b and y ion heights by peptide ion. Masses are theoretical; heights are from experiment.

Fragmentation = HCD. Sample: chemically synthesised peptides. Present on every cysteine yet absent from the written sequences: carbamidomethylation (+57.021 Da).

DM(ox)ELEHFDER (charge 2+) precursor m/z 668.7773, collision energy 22
175.1190 15 y1+
263.0696 14 b2+
304.1616 100 y2+
392.1122 21 b3+
419.1885 8 y3+
505.1963 8 b4+
537.7462 13 y8++
566.2569 16 y4+
611.2639 36 y9++
634.2389 6 b5+
703.3158 31 y5+
771.2978 12 b6+
832.3584 26 y6+
918.3662 5 b7+
945.4424 14 y7+
1033.3932 58 b8+
1074.4851 13 y8+

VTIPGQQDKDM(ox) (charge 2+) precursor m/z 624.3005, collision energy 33
166.0532 6 y1+
201.1234 19 b2+
281.0802 4 y2+
314.2074 1 b3+
390.6633 1 y6++
409.1751 6 y3+
411.2602 1 b4+
419.1740 1 y7++
467.7004 100 y8++
524.2424 7 y9++
652.2607 5 y5+
780.3193 2 y6+
837.3407 11 y7+
934.3935 49 y8+
1047.4775 2 y9+
1082.5476 1 b10+
1148.5253 1 y10+

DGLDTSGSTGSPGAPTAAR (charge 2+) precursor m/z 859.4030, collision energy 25
175.1190 5 y1+
246.1561 3 y2+
286.1397 5 b3+
317.1932 3 y3+
401.1667 11 b4+
502.2144 15 b5+
515.2936 54 y5+
586.3307 5 y6+
589.2464 9 b6+
643.3522 5 y7+
646.2679 4 b7+
659.3233 4 y15++
716.8368 9 y16++
733.2999 8 b8+
740.4050 100 y8+
801.8895 3 y18++
827.4370 17 y9+
834.3476 5 b9+
884.4584 44 y10+
891.3690 3 b10+
978.4011 19 b11+
985.5061 31 y11+
1072.5382 15 y12+
1129.5596 41 y13+
1203.5125 15 b14+
1216.5917 35 y14+
1317.6393 12 y15+
1432.6663 6 y16+

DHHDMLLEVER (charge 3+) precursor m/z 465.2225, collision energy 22
175.1190 7 y1+
202.1186 2 y3++
253.0931 7 b2+
266.6399 2 y4++
304.1616 10 y2+
318.6134 17 b5++
323.1819 23 y5++
375.1554 42 b6++
379.7240 4 y6++
390.1520 2 b3+
403.2299 42 y3+
431.6974 38 b7++
445.2442 1 y7++
496.2187 23 b8++
505.1790 13 b4+
532.2725 100 y4+
545.7529 2 b9++
571.2872 2 y9++
636.2195 46 b5+
645.3566 65 y5+
749.3035 57 b6+
758.4407 9 y6+
862.3876 8 b7+
889.4811 1 y7+
991.4302 2 b8+

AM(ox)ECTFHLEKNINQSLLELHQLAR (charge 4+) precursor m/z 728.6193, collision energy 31
175.1190 26 y1+
219.0798 69 b2+
246.1561 16 y2+
312.6824 41 y5++
348.1224 21 b3+
359.2401 25 y3+
369.2245 36 y6++
433.7458 12 y7++
447.1677 6 b7++
487.2987 66 y4+
490.2878 22 y8++
546.8298 15 y9++
568.2310 3 b9++
590.3458 22 y10++
593.0075 15 y15+++
624.3576 90 y5+
632.2784 8 b10++
636.0217 5 y16+++
644.9696 3 b16+++
654.3751 15 y11++
673.7164 9 y17+++
689.2999 17 b11++
711.3966 80 y12++
719.4026 29 y18+++
737.4417 47 y6+
745.8420 7 b12++
767.9387 18 y13++
768.4255 27 y19+++
802.1080 24 y20+++
824.9601 18 y14++
855.4516 41 y21+++
866.4843 62 y7+
889.0076 16 y15++
898.4658 100 y22+++
947.4776 6 y23+++
966.9507 7 b16++
979.5684 48 y8+
1010.0709 8 y17++
1088.0140 6 b18++
1092.6523 18 y9+
1135.4547 5 b9+
1179.6844 19 y10+
1307.7430 6 y11+

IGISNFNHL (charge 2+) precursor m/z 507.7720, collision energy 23
132.1019 32 y1+
171.1128 19 b2+
269.1608 5 y2+
284.1969 14 b3+
371.2289 3 b4+
383.2037 10 y3+
422.7192 23 y7++
442.2247 7 b8++
451.2299 7 y8++
485.2718 6 b5+
530.2722 10 y4+
731.3471 100 y6+
844.4312 26 y7+
901.4526 77 y8+

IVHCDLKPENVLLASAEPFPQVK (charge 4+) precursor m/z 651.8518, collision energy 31
147.1128 11 y1+
213.1598 4 b2+
236.1499 2 y4++
246.1812 7 y2+
350.2187 7 b3+
358.2105 49 y6++
374.2398 2 y3+
435.8922 2 b11+++
471.2926 70 y4+
473.5869 2 b12+++
511.2816 4 b13+++
603.8004 12 b10++
618.3610 16 y5+
625.2762 5 b5+
653.3347 32 b11++
709.8766 50 b12++
715.4138 100 y6+
738.3604 24 b6+
744.3892 5 b20+++
766.4187 27 b13++
801.9373 16 b14++
821.4460 4 y15++
844.4564 10 y7+
845.4532 12 b15++
866.4553 7 b7+
880.9718 3 b16++
915.4935 5 y8+
945.4931 5 b17++
1002.5255 6 y9+
1073.5626 3 y10+

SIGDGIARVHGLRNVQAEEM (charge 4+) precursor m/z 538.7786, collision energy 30
150.0583 100 y1+
201.1234 45 b2+
258.1448 5 b3+
279.1009 6 y2+
373.1718 4 b4+
482.9357 3 b14+++
503.7751 4 b10++
515.9584 19 b15+++
532.2858 1 b11++
558.6447 34 b16+++
582.3237 24 b17+++
625.3379 36 b18+++
666.8784 4 b13++
668.3521 15 b19+++
723.8998 6 b14++
773.4341 26 b15++
837.4633 91 b16++
869.4839 1 b9+
872.9819 18 b17++
937.5032 29 b18++

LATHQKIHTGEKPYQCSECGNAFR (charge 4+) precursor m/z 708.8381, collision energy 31
175.1190 24 y1+
185.1284 42 b2+
286.1761 10 b3+
322.1874 9 y2+
362.6634 10 y6++
393.2245 12 y3+
396.7400 7 b7++
423.2350 8 b4+
465.2694 53 b8++
507.2674 9 y4+
515.7933 24 b9++
550.7160 13 y9++
551.2936 16 b5+
564.2889 67 y5+
578.3091 10 b15+++
608.8253 7 b11++
631.6527 11 b16+++
660.6634 14 b17+++
672.8727 16 b12++
680.9599 22 y17+++
703.6776 25 b18+++
724.3195 100 y6+
744.8033 13 y12++
792.4727 10 b7+
802.9308 10 b14++
804.0391 15 y20+++
808.8508 10 y13++
849.7254 41 y21+++
853.3621 43 y7+
866.9601 10 b15++
883.4080 59 y22+++
901.8829 27 y15++
907.0870 20 y23+++
940.3942 61 y8+
952.4067 50 y16++
1020.9362 28 y17++
1100.4248 47 y9+
1488.5995 15 y12+

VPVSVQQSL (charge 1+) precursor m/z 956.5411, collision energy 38
132.1019 8 y1+
197.1284 100 b2+
219.1339 20 y2+
296.1969 21 b3+
347.1925 5 y3+
383.2289 65 b4+
475.2511 3 y4+
482.2973 9 b5+
610.3559 7 b6+
738.4145 1 b7+
857.4727 2 y8+

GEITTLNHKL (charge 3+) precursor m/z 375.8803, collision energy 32
132.1019 84 y1+
187.0713 82 b2+
260.1969 80 y2+
363.2189 33 y6++
397.2558 83 y3+
413.7427 53 y7++
511.2987 100 y4+
624.3828 84 y5+
725.4304 77 y6+
826.4781 68 y7+

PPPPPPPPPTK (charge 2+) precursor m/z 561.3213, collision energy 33
147.1128 63 y1+
195.1128 43 b2+
248.1605 12 y2+
292.1656 32 b3+
318.6894 8 y6++
367.2158 33 y7++
389.2183 14 b4+
415.7422 70 y8++
442.2660 7 y4+
464.2686 100 y9++
512.7949 82 y10++
539.3188 34 y5+
733.4243 49 y7+
830.4771 20 y8+
927.5298 22 y9+